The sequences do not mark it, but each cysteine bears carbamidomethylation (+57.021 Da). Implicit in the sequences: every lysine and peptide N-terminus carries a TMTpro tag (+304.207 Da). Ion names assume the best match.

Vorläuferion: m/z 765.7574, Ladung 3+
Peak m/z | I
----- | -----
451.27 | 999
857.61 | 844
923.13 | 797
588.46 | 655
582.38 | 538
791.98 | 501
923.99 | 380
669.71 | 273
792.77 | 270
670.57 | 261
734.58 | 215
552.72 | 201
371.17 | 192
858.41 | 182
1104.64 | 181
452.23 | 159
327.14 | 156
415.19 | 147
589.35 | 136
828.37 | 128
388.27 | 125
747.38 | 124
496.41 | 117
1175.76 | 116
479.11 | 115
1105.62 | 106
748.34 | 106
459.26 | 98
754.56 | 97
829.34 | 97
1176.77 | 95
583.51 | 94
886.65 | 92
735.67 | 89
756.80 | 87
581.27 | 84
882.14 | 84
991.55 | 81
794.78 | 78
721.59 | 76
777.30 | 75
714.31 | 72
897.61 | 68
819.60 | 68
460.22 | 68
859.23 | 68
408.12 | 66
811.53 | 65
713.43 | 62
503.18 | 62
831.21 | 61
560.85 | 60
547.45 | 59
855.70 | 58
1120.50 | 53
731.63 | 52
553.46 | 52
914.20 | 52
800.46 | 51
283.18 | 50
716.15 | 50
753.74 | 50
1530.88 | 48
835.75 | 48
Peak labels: y1 = 451.27, y2 = 582.38, y3 = 713.43, y4 = 828.37, y4 2+ = 415.19, y5 2+ = 479.11, y6 = 1120.50, y6 2+ = 560.85, y10 = 1530.88, b2 = 581.27, b6 = 991.55, b6 2+ = 496.41, b7 = 1104.64, b7 2+ = 552.72, b8 = 1175.76, b8 2+ = 588.46, b9 2+ = 669.71, b10 2+ = 734.58, b11 2+ = 791.98, b12 2+ = 857.61, b13 2+ = 923.13, b4-H2O = 747.38, y1 13C = 452.23, y2 13C = 583.51, b7 13C = 1105.62, b8 13C = 1176.77
Call: YLSPLLLAYEDMMK
ID confidence: 0.99
Other contenders: none found
PTMs: only the fixed ones; Chemical formula: C94[13C]14H173N17[15N]4O28S2; Monoisotopic mass: 2294.2551 Da; Cleavages seen: 10 of 13; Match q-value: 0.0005; Source protein: Centrosomal protein of 89 kDa (CEP89, Q96ST8); Observed mass: 2294.250 Da

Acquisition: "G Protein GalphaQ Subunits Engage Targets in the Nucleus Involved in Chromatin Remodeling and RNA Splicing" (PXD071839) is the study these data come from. Sample origin: Homo sapiens. The sample: strain: HEK293A; material: cells; extract: streptavidin pulldown of biotinylated proteins; multiplexed conditions: Galphaq(Q209L)-TurboID, Galphaq(wild type)-TurboID, TurboID-CaaX control. The digestion used trypsin. Acquired on Orbitrap Fusion with CID. The fragment scans are low resolution (about ±0.5 m/z).